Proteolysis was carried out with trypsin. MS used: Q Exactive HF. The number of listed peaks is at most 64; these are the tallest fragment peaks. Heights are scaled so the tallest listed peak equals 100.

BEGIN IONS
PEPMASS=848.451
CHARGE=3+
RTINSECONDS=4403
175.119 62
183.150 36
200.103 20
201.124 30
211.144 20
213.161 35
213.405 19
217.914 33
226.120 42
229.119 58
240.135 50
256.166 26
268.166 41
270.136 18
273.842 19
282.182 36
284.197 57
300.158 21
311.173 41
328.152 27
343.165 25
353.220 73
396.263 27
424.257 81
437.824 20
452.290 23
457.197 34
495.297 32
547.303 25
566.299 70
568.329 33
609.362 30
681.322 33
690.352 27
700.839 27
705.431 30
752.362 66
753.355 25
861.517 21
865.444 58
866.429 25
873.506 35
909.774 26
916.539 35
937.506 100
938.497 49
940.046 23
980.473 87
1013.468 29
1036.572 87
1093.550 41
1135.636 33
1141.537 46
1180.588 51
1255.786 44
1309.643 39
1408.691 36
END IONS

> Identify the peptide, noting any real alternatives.
VPALEVAAGEVVVESLDIADYLDR - 99%

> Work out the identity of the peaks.
937.506 -> b10; 980.473 -> y8; 1036.572 -> b11; 566.299 -> y4; 752.362 -> y6; 175.119 -> y1; 865.444 -> y7; 1180.588 -> y10; 1093.550 -> y9; 268.166 -> b3; 1309.643 -> y11; 1408.691 -> y12; 282.182 -> internal-PAL; 681.322 -> y5; 1135.636 -> b12; 609.362 -> b6; 300.158 -> internal-EVA; 200.103 -> internal-AAG

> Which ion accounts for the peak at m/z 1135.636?
At m/z 1135.636: b12, corresponding to the first 12 residues (VPALEVAAGEVV), charge 1+.

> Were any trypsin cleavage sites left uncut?
No missed sites.

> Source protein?
Omega glutathione S-transferase (GSTo3, V9Q2Q7, Locusta migratoria), residues 69 to 92.